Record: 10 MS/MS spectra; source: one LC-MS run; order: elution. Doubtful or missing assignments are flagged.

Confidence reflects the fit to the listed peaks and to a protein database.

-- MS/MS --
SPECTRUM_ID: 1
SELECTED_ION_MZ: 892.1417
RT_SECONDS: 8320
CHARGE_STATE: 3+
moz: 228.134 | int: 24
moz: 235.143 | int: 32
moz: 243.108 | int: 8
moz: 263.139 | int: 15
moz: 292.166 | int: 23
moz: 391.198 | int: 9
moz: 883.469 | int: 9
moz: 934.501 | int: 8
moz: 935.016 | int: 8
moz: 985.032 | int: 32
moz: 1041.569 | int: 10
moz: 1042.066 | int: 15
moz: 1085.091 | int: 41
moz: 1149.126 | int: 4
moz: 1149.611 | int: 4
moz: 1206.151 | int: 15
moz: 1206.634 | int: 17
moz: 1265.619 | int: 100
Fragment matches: 934.501 is y17^2; 985.032 is y18^2; 1041.569 is y19^2; 1085.091 is y20^2; 1149.126 is y21^2; 1206.151 is y22^2; 263.139 is b2; 235.143 is a2; 243.108 is int(NQ); 1042.066 is y19^2 isotope
Hits:
  VYNQSLTATLIETHGEAKTEQIVK as its M+1 isotope: 85%
  another sequence or form: 15%

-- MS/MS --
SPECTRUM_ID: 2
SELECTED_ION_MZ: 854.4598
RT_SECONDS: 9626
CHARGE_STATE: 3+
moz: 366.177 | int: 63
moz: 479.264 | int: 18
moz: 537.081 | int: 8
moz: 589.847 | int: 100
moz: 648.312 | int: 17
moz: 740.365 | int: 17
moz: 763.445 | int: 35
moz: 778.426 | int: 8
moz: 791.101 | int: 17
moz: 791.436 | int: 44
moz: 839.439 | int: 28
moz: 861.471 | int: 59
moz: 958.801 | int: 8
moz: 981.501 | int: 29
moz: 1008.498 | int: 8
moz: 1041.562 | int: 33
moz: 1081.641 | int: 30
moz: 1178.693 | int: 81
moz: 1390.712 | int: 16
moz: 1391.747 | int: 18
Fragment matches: 1081.641 is y10; 1178.693 is y11; 589.847 is y11^2; 861.471 is y17^2; 1041.562 is y20^2; 366.177 is b3; 479.264 is b4; 740.365 is b6; 839.439 is b7
Hits:
  VEHLFNVGPGAFNPPPKVDSAIVR as its M+1 isotope: 90%

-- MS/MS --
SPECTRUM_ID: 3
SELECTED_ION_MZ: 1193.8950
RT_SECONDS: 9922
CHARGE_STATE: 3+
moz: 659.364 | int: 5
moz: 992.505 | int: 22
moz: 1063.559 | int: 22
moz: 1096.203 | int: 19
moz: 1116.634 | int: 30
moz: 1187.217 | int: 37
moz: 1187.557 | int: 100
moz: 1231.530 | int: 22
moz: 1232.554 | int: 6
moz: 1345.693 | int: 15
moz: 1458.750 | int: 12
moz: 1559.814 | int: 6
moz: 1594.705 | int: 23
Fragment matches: 659.364 is y5; 1116.634 is y10; 1345.693 is y12; 1458.750 is y13; 1559.814 is y14; 992.505 is y18^2; 1594.705 is b13; 1231.530 is b21^2; 1187.217 is p-18^3; 1187.557 is p-17^3
Hits:
  YRDC(cam)LEHAASLYDGETHTLNDGSTLVLFHSR as its M+2 isotope: 60%
  another sequence or form: 40%

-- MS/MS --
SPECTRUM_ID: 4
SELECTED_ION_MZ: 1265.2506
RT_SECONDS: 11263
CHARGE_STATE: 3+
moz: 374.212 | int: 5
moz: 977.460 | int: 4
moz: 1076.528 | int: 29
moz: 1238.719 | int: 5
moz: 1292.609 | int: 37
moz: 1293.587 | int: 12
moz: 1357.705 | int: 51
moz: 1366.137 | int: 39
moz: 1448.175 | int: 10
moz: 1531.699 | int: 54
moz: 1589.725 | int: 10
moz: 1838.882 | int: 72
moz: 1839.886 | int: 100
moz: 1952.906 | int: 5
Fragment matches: 374.212 is y3; 1292.609 is y23^2; 1366.137 is y24^2; 1531.699 is y27^2
Hits:
  VTVNSDDPAYFGGYVTENFHALHTHLGMTEDQAR as its M+1 isotope: 55%
  another sequence or form: 45%

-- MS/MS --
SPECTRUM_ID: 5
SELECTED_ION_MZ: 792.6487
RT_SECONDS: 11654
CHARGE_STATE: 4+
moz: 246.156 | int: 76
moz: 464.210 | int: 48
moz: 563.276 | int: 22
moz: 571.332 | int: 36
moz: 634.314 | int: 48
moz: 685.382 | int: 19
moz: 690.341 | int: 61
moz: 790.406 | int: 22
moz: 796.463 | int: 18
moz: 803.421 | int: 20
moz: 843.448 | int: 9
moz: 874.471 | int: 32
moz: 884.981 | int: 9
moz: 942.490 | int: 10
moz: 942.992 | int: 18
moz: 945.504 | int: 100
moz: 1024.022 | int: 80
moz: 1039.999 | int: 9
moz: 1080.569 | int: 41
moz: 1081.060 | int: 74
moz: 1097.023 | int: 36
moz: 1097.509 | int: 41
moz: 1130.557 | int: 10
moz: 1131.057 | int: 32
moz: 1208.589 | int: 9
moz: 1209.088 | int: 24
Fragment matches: 464.210 is y4; 563.276 is y5; 634.314 is y6; 790.406 is y8; 571.332 is b5; 685.382 is b6; 843.448 is b8
Hits:
  RFPAVNASIDGNDIVYHGYADVGVAVSSDR as its M+3 isotope: 55%
  another sequence or form: 45%

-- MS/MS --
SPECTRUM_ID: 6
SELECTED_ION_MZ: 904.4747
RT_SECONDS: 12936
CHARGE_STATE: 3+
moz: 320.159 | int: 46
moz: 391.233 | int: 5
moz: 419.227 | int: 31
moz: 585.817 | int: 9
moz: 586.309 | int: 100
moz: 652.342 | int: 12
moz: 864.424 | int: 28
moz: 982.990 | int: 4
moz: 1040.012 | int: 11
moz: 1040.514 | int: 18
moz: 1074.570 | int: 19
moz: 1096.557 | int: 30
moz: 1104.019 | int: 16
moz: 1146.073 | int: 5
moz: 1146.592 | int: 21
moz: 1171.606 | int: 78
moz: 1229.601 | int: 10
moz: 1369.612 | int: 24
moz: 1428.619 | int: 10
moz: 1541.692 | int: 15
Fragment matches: 1040.012 is y18^2; 1096.557 is y19^2; 320.159 is b3; 419.227 is b4; 391.233 is a4; 1040.514 is y18^2 isotope
Hits:
  VGYVVIDVDAEYSDLAQEKLQQVK as its M+2 isotope: 60%
  another sequence or form: 40%

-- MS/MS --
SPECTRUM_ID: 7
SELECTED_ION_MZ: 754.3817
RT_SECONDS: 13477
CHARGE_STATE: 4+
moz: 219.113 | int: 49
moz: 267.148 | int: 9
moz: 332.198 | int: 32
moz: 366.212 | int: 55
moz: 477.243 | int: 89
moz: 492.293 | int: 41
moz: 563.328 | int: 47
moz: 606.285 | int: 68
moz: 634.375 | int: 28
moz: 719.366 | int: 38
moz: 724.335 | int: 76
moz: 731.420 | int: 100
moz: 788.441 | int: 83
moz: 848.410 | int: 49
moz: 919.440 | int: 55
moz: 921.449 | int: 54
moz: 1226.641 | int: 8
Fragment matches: 492.293 is y4; 563.328 is y5; 731.420 is y7; 366.212 is y7^2; 788.441 is y8; 219.113 is b2; 332.198 is b3
Hits:
  FALLNTPDPSYHGVTYTQAFGPAAFIGR as its M+3 isotope: 75%
  FALLN(deam)TPDPSYHGVTYTQAFGPAAFIGR as its M+2 isotope: 10%
  another sequence or form: 15%
The 1 Da shift has two readings: isotope or deamidation.

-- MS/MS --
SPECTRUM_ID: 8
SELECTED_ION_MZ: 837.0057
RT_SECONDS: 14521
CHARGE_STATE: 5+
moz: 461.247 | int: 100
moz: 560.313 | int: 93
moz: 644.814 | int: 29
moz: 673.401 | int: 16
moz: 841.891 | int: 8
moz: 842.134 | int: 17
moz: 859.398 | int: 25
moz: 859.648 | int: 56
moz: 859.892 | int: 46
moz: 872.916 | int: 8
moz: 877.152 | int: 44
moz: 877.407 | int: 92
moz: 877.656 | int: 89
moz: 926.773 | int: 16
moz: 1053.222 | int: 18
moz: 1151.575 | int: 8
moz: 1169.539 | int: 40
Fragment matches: 461.247 is y5; 560.313 is y6; 673.401 is y7; 872.916 is y17^2; 877.407 is y24^3; 1151.575 is b9; 644.814 is b10^2
Hits:
  RPYTLDYLEHIFTEFEELHGDRHFSDDAAIVGGTAR as its M+3 isotope: 60%
  another sequence or form: 40%

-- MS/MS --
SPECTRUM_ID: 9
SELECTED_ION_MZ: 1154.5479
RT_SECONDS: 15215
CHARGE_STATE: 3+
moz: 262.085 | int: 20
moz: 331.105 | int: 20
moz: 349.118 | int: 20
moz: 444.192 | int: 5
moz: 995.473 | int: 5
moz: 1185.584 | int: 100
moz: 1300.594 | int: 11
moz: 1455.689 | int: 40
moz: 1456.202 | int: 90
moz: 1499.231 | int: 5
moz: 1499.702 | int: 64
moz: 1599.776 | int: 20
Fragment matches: 995.473 is y8; 1185.584 is y20^2; 1300.594 is y22^2; 1456.202 is y25^2; 1499.702 is y26^2; 1599.776 is y28^2; 262.085 is b2; 349.118 is b3; 331.105 is b3-18; 444.192 is b4-18
Hits:
  TC(cam)SISPDVN(deam)DPGFRNVTFDELVENYIEATR as its M+2 isotope: 30%
  TC(cam)SISPDVNDPGFRNVTFDELVENYIEATR as its M+3 isotope: 25%
  another sequence or form: 45%
The 1 Da shift has two readings: isotope or deamidation.

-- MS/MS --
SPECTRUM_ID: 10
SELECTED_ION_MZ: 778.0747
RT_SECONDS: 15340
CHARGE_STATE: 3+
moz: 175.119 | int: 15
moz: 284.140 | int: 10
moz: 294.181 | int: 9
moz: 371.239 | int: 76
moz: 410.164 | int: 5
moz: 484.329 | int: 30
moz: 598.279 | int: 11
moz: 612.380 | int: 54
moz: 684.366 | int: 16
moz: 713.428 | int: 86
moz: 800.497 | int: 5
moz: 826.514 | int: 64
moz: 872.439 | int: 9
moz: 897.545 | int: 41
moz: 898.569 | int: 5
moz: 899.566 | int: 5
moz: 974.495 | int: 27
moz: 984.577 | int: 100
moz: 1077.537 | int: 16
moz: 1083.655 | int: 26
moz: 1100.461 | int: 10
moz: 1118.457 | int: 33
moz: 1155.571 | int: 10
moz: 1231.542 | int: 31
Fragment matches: 175.119 is y1; 371.239 is y3; 484.329 is y4; 612.380 is y5; 713.428 is y6; 826.514 is y7; 897.545 is y8; 984.577 is y9; 1083.655 is y10; 598.279 is b7; 410.164 is b5-18
Hits:
  DGPSAGIGM(ox)C(cam)TALVSALTQIPVR as its M+2 isotope: 90%

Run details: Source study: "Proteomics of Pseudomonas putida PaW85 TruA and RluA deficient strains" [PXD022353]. The sample was obtained from Pseudomonas putida KT2440. The sample: strain: PaW85 (KT2440 isogenic); material: whole cells; genotype: rluA deletion; medium: M9 glucose + casamino acids; time: mid-log phase. Proteolysis: trypsin. The measurements were made on LTQ Orbitrap XL.